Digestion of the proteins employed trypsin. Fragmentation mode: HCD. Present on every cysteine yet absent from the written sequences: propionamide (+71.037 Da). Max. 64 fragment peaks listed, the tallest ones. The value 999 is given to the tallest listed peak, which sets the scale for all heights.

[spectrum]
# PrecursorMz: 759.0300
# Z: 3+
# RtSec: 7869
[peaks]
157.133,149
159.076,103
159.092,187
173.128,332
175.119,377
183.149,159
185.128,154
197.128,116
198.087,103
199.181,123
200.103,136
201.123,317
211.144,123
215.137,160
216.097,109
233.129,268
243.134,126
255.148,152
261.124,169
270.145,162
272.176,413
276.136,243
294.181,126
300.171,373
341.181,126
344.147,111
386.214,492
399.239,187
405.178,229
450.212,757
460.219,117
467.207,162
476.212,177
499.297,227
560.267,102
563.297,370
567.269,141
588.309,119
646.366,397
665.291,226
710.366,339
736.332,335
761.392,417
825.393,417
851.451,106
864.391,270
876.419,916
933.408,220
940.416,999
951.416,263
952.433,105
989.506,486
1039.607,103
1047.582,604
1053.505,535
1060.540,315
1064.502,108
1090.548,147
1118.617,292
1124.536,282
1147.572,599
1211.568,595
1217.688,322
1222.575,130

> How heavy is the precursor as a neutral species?
Subtract 1.00728 from the m/z and multiply the result by 3: 2274.068 Da.

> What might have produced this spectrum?
- M[Oxidation]KEPYAQSISAIDDFLGAM[Oxidation]R (prob. 99%)

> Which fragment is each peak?
157.13 = internal AI-CO, 159.08 = internal SA, 173.13 = internal SI-CO, 175.12 = y1, 185.13 = internal AI, 198.09 = internal QS-H2O, 200.10 = internal AQ, 201.12 = internal SI, 216.10 = internal QS, 233.13 = internal PY-CO, 261.12 = internal PY, 276.14 = b2, 341.18 = b3-CH4SO, 386.21 = y4-CH4SO, 405.18 = b3, 450.21 = y4, 460.22 = internal PYAQ, 467.21 = b8-H2O++, 476.21 = b8++, 499.30 = y5-CH4SO, 563.30 = y5, 567.27 = b10-H2O++, 646.37 = y6-CH4SO, 665.29 = b5, 710.37 = y6, 736.33 = b6, 761.39 = y7-CH4SO, 825.39 = y7, 864.39 = b7, 876.42 = y8-CH4SO, 933.41 = b8-H2O, 940.42 = y8, 951.42 = b8, 989.51 = y9-CH4SO, 1053.51 = y9, 1060.54 = y10-CH4SO, 1064.50 = b9, 1124.54 = y10, 1147.57 = y11-CH4SO, 1211.57 = y11, 1222.58 = b11

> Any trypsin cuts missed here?
1, C-terminal to K2.

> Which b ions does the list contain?
b2, b3, b5, b6, b7, b8, b9 and b11.